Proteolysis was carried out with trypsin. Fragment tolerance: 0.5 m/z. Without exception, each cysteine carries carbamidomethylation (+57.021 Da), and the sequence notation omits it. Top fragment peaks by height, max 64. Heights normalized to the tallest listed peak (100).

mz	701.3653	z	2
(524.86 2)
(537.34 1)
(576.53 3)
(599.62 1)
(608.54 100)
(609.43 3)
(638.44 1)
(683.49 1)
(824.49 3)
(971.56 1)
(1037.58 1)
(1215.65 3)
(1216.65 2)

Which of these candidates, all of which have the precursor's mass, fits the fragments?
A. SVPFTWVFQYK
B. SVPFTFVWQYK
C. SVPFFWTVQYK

Which one? C, SVPFFWTVQYK. The b and y ion matches total 3 for A, 3 for B and 6 for C.

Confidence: very strong, 99%
Fragment assignments:
* 537.34 = y4
* 608.54 = y9^2
* 824.49 = y6
* 1215.65 = y9
* 1216.65 = y9+i